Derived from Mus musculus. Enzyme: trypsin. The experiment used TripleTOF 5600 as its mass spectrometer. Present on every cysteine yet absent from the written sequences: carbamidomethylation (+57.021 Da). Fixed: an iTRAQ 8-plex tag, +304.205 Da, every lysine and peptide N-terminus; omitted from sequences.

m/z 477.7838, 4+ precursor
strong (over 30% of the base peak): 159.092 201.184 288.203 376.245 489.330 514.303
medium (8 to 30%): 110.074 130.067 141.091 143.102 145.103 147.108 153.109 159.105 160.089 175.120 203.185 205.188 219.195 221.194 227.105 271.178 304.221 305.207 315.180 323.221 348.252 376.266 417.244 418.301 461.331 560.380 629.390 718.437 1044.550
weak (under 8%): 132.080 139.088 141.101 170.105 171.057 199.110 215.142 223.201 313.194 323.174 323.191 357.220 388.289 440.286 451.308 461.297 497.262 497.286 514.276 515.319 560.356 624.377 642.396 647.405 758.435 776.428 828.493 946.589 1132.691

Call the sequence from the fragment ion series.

The neutral mass is 1907.106 Da for the 4+ precursor at m/z 477.7838.

y series, read from the C-terminus, starting from water plus a proton (19.018):
y1 175.120: +156.102 = R
y2 288.203: +113.083 = L/I
y3 417.244: +129.041 = E
y4 514.303: +97.059 = P
y5 946.589: +432.286 = K(+304.21)
MH+ exceeds the last y ion by 961.52, corresponding to an unresolved gap

In the b series, reading runs from the N-terminus and begins at a proton (1.007):
b1 376.245: +375.238 = A with the terminal +304.21
b2 489.330: +113.085 = L/I
b3 560.380: +71.050 = A
b4 647.405: +87.025 = S

Given the precursor mass, the b ion at 647.405 and the y ion at 946.589 break bonds that are 315.13 apart: a mass that would fit E + W

Combined: ALAS{315.13}KPELR. These steps give only the mass of each gap. I and L are not distinguished.

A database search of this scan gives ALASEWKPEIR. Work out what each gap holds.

EW accounts for the 315.13 gap (calc. 315.122).
Peptide mass: 1907.109 Da (calculated).

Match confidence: high, 99%
Annotated peaks: 376.25: b1; 514.30: y4; 288.20: y2; 159.09: imm W; 489.33: b2; 175.12: y1; 227.11: int PE; 461.33: a2; 271.18: y2-NH3; 417.24: y3; 348.25: a1; 629.39: b4-H2O; 560.38: b3; 199.11: int PE-CO; 1132.69: y6; 946.59: y5; 497.26: y4-NH3; 758.44: b5-H2O; 647.41: b4